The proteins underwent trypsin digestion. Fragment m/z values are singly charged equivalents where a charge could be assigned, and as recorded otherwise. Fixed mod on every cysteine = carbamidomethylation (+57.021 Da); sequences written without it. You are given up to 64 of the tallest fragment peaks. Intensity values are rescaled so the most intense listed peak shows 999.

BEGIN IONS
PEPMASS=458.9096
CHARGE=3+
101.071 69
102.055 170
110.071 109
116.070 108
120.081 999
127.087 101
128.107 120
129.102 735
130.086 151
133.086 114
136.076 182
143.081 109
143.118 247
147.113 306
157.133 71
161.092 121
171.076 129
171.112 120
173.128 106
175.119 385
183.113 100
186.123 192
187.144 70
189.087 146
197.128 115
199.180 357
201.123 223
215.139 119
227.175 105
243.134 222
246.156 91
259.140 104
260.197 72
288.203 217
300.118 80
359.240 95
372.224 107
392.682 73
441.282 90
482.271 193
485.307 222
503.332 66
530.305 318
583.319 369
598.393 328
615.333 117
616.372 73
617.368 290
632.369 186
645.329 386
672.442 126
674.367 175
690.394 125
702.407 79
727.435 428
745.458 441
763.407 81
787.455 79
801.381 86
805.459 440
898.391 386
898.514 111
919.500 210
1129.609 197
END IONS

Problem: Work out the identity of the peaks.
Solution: y1 (175.119), y2 (246.156), y3 (359.240), y5 (530.305), y6 (645.329), b4 (482.271), b5 (583.319), Imm-F (120.081)

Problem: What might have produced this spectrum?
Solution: RPLDTFDGNLAR, 99%